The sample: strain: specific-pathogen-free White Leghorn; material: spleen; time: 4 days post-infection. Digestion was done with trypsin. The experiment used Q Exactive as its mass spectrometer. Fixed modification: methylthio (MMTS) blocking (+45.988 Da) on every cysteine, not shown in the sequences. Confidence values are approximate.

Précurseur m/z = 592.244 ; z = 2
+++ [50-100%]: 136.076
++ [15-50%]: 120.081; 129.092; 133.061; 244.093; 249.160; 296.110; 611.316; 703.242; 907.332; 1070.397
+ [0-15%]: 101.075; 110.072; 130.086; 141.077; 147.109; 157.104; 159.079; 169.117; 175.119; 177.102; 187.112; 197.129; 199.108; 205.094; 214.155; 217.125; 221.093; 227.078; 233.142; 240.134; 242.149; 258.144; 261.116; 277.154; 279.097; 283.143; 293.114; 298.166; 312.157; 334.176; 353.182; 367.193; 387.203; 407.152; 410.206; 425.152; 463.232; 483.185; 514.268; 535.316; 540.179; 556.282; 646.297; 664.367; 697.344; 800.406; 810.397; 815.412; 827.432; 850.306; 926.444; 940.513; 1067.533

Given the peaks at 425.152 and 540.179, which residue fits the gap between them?
It works out to 115.027, which fits aspartate (D) (residue mass 115.027).

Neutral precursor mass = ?
Applying (m/z − 1.00728) × 2 yields 1182.473 Da.

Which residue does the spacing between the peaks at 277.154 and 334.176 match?
The gap amounts to 57.022; the matching residue is glycine (G) at residue mass 57.021.

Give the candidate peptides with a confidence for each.
IYGFYDECK, 99%

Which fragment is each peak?
296.110: y2 | 425.152: y3 | 540.179: y4 | 703.242: y5 | 850.306: y6 | 907.332: y7 | 1070.397: y8 | 277.154: b2 | 334.176: b3 | 130.086: y1-NH3 | 463.232: b4-H2O | 249.160: a2 | 221.093: YG internal | 279.097: YD internal | 483.185: GFYD internal | 120.081: immonium F | 136.076: immonium Y

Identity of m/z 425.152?
That peak, m/z 425.152, is y3: the last 3 residues (ECK), charge 1+.